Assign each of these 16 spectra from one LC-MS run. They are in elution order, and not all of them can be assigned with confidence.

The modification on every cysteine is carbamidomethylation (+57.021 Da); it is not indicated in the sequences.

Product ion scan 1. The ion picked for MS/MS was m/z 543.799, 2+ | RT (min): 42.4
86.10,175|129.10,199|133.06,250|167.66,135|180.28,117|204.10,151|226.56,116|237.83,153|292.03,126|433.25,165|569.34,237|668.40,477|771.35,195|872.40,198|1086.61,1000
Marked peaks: y1 (133.06), y2 (204.10), b5 (569.34), b6 (668.40), b8-H2O++ (433.25), immonium L/I (86.10)
Candidate sequences:
1. VRELAVQSAN (fairly confident, 90%)
Mods: none
Explained intensity: 39%
Bond coverage: 4 of 9
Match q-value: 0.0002

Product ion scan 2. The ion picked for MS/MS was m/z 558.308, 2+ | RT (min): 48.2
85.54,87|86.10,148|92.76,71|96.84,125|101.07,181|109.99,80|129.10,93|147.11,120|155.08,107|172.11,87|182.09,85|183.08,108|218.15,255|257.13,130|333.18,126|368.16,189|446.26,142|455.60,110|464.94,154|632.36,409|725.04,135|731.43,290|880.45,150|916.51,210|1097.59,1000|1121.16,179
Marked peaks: y1 (147.11), y2 (218.15), y3 (333.18), y4 (446.26), y6 (632.36), y7 (731.43), y9 (916.51), b3 (257.13), y1-H2O (129.10), b2-H2O (182.09), b2-NH3 (183.08), b4-NH3 (368.16), b9-H2O (880.45), a1 (101.07), a2 (172.11), immonium L/I (86.10)
Candidate sequences:
1. QAGQVSVIDAK (confident, 99%)
Mods: none
Explained intensity: 57%
Bond coverage: 8 of 10
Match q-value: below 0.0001

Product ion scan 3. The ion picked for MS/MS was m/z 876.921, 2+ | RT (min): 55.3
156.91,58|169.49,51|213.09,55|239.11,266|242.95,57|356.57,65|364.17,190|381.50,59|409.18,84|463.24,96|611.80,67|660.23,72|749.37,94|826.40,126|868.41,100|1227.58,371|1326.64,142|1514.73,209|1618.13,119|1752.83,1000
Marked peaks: y3 (364.17), y4 (463.24), y11 (1227.58), y12 (1326.64), y14 (1514.73), y15++ (826.40), b2 (239.11), b4-H2O (409.18), precursor-NH3++ (868.41), precursor (1752.83)
Candidate sequences:
1. THSTVGHDLNLDVCGK (fairly confident, 90%)
Mods: only the fixed ones
Explained intensity: 79%
Bond coverage: 6 of 15
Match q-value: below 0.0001

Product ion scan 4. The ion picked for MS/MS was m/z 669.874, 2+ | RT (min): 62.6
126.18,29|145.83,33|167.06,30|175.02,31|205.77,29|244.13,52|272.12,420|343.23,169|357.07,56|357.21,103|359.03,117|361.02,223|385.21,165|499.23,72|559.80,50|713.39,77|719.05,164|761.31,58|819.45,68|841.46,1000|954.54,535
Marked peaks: y3 (343.23), y6 (713.39), y8 (841.46), y9 (954.54), b3 (272.12), b4 (385.21), a3 (244.13), a4 (357.21)
Candidate sequences:
1. GDVIIGANQQPVK (fairly confident, 90%)
Mods: none
Explained intensity: 72%
Bond coverage: 5 of 12
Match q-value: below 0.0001

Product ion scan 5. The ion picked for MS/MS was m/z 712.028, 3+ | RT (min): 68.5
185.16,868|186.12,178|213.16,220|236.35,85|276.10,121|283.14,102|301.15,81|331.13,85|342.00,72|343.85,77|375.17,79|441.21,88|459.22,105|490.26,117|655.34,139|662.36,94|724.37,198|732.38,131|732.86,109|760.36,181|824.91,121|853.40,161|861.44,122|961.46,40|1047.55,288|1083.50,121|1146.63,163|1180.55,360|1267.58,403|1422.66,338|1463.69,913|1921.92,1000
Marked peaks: y5 (490.26), y7 (724.37), y8 (853.40), y10 (1083.50), y11 (1180.55), y12 (1267.58), y14 (1463.69), y16++ (824.91), y19 (1921.92), y19++ (961.46), b2 (213.16), a2 (185.16), internal GK (186.12), internal DGK (301.15), internal SADG (331.13)
Candidate sequences:
1. LVSADGKPVSPTEESFSNAAK (fairly confident, 90%)
Mods: none
Explained intensity: 68%
Bond coverage: 9 of 20
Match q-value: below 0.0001

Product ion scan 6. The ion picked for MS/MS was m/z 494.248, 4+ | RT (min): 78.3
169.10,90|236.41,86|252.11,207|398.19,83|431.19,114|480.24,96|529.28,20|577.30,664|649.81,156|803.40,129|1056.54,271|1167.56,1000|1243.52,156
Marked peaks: y4 (480.24), y5 (577.30), b3 (252.11), b11 (1167.56), b12++ (649.81), internal PA (169.10), internal PAFD (431.19)
Candidate sequences:
1. GGHLGEFRQGQMVPAFDK (fairly confident, 90%)
Mods: none
Explained intensity: 76%
Bond coverage: 5 of 17
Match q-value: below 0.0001

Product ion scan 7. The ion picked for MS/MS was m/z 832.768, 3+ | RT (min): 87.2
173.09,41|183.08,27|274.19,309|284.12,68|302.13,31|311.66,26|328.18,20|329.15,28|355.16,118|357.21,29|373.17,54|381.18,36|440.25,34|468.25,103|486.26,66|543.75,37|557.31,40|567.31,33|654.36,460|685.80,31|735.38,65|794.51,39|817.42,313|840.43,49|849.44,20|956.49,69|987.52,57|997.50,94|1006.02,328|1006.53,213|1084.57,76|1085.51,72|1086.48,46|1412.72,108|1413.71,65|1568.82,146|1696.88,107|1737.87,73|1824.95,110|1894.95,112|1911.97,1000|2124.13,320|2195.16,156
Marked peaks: y2 (274.19), y5 (557.31), y6 (654.36), y7 (817.42), y9 (987.52), y10 (1084.57), y13++ (735.38), y14 (1568.82), y15 (1696.88), y16 (1824.95), y17 (1911.97), y17++ (956.49), y18++ (1006.02), y19 (2124.13), y20 (2195.16), b3 (302.13), b4 (373.17), b5 (486.26), b13 (1412.72), b16++ (840.43), y17-NH3 (1894.95), y18-NH3++ (997.50), b2-H2O (183.08), b3-H2O (284.12), b4-H2O (355.16), b5-H2O (468.25), b6-H2O (567.31), a2 (173.09), internal ATAL (357.21), internal PPAD (381.18)
Candidate sequences:
1. EATALVSQQVRDNPGIYPPADVR (confident, 99%)
Mods: none
Explained intensity: 87%
Bond coverage: 14 of 22
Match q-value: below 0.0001

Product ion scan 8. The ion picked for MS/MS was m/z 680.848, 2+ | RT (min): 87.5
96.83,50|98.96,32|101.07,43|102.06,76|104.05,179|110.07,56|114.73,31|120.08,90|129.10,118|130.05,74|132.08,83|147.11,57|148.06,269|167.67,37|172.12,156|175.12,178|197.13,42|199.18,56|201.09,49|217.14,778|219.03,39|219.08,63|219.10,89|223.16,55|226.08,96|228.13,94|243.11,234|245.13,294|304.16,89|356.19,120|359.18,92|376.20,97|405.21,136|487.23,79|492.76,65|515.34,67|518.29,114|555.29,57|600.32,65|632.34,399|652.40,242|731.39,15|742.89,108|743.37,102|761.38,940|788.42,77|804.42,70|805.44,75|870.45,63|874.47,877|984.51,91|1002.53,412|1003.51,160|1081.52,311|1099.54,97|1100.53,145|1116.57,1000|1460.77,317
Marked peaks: y1 (175.12), y2 (304.16), y3 (405.21), y4 (518.29), y5 (632.34), y6 (761.38), y7 (874.47), y8 (1002.53), y9 (1116.57), b2 (245.13), b3 (359.18), b4 (487.23), b5 (600.32), y6-H2O (743.37), y8-H2O (984.51), y8-H2O++ (492.76), y9-NH3 (1099.54), a2 (217.14), internal LN (228.13), internal NQ (243.11), internal LNQ (356.19), immonium Q (101.07), immonium E (102.06), immonium M (104.05)
Candidate sequences:
1. MLNQLENLTER (confident, 99%)
Mods: none
Explained intensity: 66%
Bond coverage: 9 of 10
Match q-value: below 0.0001

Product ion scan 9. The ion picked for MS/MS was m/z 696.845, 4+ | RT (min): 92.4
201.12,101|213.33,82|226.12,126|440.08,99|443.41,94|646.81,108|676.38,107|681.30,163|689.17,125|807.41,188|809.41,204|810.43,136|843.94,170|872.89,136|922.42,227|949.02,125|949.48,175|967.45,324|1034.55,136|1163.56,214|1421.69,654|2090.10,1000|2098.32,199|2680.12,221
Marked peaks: y6 (676.38), y7 (807.41), y8 (967.45), y10 (1163.56), y16++ (872.89), y17++ (922.42), b2 (201.12), b9-H2O (810.43), internal PAG (226.12)
Candidate sequences:
1. SLPAGSLAMIVGGHSQDPVCMASENKK (fairly confident, 90%)
Mods: only the fixed ones
Explained intensity: 30%
Bond coverage: 7 of 26
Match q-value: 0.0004

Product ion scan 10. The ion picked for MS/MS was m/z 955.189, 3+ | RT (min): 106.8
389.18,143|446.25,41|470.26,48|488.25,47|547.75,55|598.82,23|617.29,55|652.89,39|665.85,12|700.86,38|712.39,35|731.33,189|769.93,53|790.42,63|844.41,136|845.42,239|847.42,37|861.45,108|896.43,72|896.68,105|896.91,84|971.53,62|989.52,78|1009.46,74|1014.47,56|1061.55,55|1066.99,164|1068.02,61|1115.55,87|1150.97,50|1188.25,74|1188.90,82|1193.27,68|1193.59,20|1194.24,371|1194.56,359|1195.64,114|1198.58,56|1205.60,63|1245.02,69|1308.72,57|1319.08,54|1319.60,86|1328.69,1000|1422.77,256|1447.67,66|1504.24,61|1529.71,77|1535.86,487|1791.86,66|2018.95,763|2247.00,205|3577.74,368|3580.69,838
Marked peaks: y4 (446.25), y8 (790.42), y9 (861.45), y10 (989.52), y13 (1328.69), b12 (1195.64), b13 (1308.72), b14 (1422.77), b15 (1535.86), y9-NH3 (844.41), y14-H2O++ (712.39), internal LNEI (470.26)
Candidate sequences:
1. LLSSGPRAGLNEINLPELQAGSSIMPAK (fairly confident, 90%)
Mods: none
Explained intensity: 30%
Bond coverage: 8 of 27
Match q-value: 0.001

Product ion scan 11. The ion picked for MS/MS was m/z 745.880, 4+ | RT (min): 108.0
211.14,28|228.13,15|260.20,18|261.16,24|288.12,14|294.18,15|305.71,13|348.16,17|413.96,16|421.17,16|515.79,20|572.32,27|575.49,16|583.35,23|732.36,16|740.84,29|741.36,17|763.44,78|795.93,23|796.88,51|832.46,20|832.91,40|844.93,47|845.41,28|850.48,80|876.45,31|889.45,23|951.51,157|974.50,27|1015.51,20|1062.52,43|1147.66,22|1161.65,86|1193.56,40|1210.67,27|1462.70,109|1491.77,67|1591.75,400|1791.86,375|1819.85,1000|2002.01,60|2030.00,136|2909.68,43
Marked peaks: y2 (260.20), y7 (763.44), y8 (850.48), y9 (951.51), y11 (1161.65), b2 (228.13), b9 (1062.52), b12 (1462.70), b13 (1591.75), b15 (1819.85), b17 (2030.00), b17++ (1015.51), y8-H2O (832.46), y11-H2O++ (572.32), b21-H2O++ (1193.56), a15 (1791.86), precursor-H2O++++ (741.36), internal PL (211.14), internal EFA (348.16)
Candidate sequences:
1. LNLGTREMFREDEPMPLTSGEFAVLK (fairly confident, 90%)
Mods: none
Explained intensity: 79%
Bond coverage: 9 of 25
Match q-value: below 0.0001

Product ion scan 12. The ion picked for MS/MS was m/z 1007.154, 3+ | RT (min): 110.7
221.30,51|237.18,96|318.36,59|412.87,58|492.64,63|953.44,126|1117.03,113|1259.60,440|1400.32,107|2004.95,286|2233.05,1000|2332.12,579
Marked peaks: y16++ (953.44), y17 (2004.95), y19 (2233.05), y19++ (1117.03), y20 (2332.12), y21++ (1259.60)
Candidate sequences:
1. LASTEWVDIVNEDNEVIAQSSREQMR (tentative, 60%)
2. another sequence or form (tentative, 40%)

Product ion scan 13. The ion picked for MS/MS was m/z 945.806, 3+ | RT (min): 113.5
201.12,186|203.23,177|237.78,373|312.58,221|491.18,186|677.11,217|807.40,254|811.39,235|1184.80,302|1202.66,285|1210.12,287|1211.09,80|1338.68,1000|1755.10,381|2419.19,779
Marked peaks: y7 (811.39), y12 (1338.68), y24 (2419.19), y24++ (1210.12), b2 (201.12), b24++ (1211.09)
Candidate sequences:
1. SLSEPGALEAAAETGLPVSLMHMQGNPK (tentative, 60%)
2. another sequence or form (tentative, 40%)

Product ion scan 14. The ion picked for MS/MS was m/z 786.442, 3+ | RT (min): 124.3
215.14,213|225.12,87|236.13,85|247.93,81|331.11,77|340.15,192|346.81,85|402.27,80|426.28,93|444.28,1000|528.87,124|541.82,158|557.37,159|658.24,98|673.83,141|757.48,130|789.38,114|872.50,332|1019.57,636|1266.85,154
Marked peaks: y4 (402.27), y8 (872.50), y10++ (541.82), b2 (215.14)
Candidate sequences:
1. TIAYIALGSNLASPLEQVNAALK (tentative, 60%)
2. another sequence or form (tentative, 40%)
Probably mixed in: EIDASCTFTNQAFDSLIPSLK (3+, m/z 786.38): y4 (444.28), y5 (557.37), y7 (757.48), y9 (1019.57)

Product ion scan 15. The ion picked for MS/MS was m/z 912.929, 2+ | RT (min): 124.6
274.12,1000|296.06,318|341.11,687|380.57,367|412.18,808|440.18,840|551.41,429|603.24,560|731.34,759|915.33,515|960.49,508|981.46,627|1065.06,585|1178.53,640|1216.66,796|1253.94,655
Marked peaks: y8 (981.46), b3 (341.11), b4 (440.18), b5 (603.24), a4 (412.18)
Candidate sequences:
1. (pyro)-QDNVYLQCFDVAELK (fairly confident, 90%)
Mods: cyclisation to pyroglutamate on the N-terminus
Explained intensity: 35%
Bond coverage: 4 of 14
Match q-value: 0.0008

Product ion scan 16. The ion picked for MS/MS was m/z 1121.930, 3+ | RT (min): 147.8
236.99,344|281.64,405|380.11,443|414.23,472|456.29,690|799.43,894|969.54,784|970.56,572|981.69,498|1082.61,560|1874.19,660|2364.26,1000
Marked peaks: y4 (456.29), y7 (799.43), y9 (969.54), y10 (1082.61), b5 (414.23)
Candidate sequences:
1. AISAALPLMPQVSFADLDGPTWLAVDVEPALR (tentative, 60%)
2. another sequence or form (tentative, 40%)

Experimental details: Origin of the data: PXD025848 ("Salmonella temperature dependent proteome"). Biological source: Salmonella enterica subsp. enterica serovar Typhimurium str. 14028S. The study examines how Salmonella Typhimurium adapts its proteome to growth outside the host, combining nutrient-rich (LB) or minimal (PCN) medium with growth temperatures from 8 °C to 37 °C. Whole-cell lysates of wild-type cultures at late-log phase were analysed by label-free quantification, with three biological replicates per condition. Each lower temperature was compared with 37 °C in the same medium. Late-log cells lysed in 9.3 M urea; DTT reduction, iodoacetamide alkylation, LysC/trypsin digestion; nano-LC on PepMap C18 (50 cm, 180 min gradient) with Q Exactive Plus, data-dependent MS/MS, label-free quantification. Recorded for this sample: strain: 14028s (NCTC 12023); genotype: wild type; material: whole cell lysate; treatment: growth temperature 20 °C; medium: LB medium. The digestion used trypsin.